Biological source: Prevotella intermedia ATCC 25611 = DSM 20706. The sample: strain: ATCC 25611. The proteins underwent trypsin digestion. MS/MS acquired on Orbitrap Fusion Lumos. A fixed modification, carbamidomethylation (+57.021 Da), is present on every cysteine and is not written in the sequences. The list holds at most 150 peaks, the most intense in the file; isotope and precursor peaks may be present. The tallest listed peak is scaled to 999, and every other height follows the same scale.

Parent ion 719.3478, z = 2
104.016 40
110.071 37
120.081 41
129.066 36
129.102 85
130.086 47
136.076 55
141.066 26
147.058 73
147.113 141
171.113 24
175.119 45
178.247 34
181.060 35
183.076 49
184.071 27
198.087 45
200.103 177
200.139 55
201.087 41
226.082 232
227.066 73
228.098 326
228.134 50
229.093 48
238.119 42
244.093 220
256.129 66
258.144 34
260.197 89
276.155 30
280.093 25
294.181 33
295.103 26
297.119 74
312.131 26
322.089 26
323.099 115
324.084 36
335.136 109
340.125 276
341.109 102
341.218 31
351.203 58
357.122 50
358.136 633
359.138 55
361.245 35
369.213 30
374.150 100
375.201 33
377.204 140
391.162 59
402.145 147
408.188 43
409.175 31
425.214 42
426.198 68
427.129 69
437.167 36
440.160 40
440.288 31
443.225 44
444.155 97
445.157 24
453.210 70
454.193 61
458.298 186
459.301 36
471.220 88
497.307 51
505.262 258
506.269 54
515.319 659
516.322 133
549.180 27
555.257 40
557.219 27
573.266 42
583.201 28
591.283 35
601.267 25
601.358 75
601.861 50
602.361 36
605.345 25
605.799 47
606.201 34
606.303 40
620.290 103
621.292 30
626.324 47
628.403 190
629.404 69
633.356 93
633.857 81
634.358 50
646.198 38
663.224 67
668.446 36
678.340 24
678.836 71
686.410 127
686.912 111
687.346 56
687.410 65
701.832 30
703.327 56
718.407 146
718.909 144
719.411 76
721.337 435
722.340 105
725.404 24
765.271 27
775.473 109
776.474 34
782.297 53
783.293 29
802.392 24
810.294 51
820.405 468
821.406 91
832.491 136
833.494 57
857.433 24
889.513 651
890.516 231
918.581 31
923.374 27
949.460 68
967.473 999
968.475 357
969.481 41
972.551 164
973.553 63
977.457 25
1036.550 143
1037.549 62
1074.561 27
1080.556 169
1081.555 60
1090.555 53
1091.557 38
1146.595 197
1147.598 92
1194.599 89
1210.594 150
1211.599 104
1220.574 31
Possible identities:
- (ac)-SNNIFVTDGATEK, probability 0.65
- something else, probability 0.35
Labelled peaks: 147.113 y1 | 276.155 y2 | 377.204 y3 | 505.262 y5 | 620.290 y6 | 721.337 y7 | 820.405 y8 | 967.473 y9 | 1080.556 y10 | 1194.599 y11 | 244.093 b2 | 358.136 b3 | 471.220 b4 | 129.102 y1-H2O | 130.086 y1-NH3 | 258.144 y2-H2O | 703.327 y7-H2O | 802.392 y8-H2O | 949.460 y9-H2O | 226.082 b2-H2O | 227.066 b2-NH3 | 340.125 b3-H2O | 341.109 b3-NH3 | 453.210 b4-H2O | 454.193 b4-NH3 | 601.267 b5-NH3 | 443.225 a4 | 129.066 internal-GA | 200.139 internal-NI-CO | 228.134 internal-NI | 229.093 internal-NN | 375.201 internal-NIF | 120.081 immonium F | 359.138 b3 isotope | 506.269 y5 isotope | 621.292 y6 isotope | 722.340 y7 isotope | 821.406 y8 isotope | 968.475 y9 isotope | 969.481 y9 2nd isotope | 1081.555 y10 isotope